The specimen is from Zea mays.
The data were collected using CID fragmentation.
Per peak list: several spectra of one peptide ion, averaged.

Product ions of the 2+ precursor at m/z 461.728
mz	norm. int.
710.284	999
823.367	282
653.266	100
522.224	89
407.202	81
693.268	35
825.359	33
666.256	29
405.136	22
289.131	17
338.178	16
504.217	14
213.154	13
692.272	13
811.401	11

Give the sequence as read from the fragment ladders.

The precursor ion at m/z 461.728 carries charge 2+, so its neutral mass is 921.441 Da.

Reading the y ions from the C-terminus, with water plus a proton (19.018) as the start:
y 407.202: +388.184 = an unassigned stretch
y 522.224: +115.022 = D
y 653.266: +131.042 = M
y 710.284: +57.018 = G
y 823.367: +113.083 = L/I
Delta mass, final y ion to intact peptide (MH+): 99.08 = V

That gives VLGMD[388.184 Da]; these steps do not settle the rest. Mass does not tell L from I, so L stands for either.

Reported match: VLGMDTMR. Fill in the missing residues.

TMR weighs 388.189, for the gap of 388.184.
Its calculated mass is 921.441 Da, and the precursor gives 921.441.

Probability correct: 99%
What each peak is: [(213.154, "b2"), (289.131, "y2-NH3"), (405.136, "internal-GMDT"), (407.202, "y3"), (504.217, "y4-H2O"), (522.224, "y4"), (653.266, "y5"), (692.272, "y6-H2O"), (693.268, "y6-NH3"), (710.284, "y6"), (823.367, "y7")]